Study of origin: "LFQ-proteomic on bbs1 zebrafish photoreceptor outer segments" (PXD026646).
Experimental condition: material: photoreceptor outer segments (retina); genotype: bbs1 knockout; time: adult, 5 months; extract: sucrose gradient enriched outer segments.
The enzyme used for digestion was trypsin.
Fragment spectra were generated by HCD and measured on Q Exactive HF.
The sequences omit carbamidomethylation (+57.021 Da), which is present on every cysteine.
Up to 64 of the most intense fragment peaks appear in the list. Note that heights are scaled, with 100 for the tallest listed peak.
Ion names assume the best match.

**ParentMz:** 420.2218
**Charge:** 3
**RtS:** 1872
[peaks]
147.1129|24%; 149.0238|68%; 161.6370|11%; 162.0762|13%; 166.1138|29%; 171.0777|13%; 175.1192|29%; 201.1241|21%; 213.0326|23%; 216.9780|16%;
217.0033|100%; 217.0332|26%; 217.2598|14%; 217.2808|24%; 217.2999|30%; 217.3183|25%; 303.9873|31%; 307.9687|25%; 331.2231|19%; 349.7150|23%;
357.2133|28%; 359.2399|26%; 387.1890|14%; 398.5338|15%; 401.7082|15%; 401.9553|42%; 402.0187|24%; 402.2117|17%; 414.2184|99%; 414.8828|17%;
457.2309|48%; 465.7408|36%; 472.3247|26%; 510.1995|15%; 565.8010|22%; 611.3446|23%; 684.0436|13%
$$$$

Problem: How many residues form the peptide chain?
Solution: It contains 10 residues.

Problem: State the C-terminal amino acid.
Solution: The residue is arginine (R).

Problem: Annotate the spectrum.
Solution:
166.1138 → y2++
175.1192 → y1+
331.2231 → y2+
401.7082 → y6++
414.2184 → precursor-H2O+++
457.2309 → y7-NH3++
465.7408 → y7++
565.8010 → y9++

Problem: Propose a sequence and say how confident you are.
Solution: QSLQNELDRR
Probability: 98%
Runners-up: none close

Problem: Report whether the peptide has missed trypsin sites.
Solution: The count is 1, after R9.

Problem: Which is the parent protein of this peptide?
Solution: Unconventional myosin-Va (myo5aa, A0AB32TCA0), residues 1169 to 1178.

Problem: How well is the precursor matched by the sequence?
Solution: By calculation the m/z is 420.2215, which means an error of +0.8 ppm.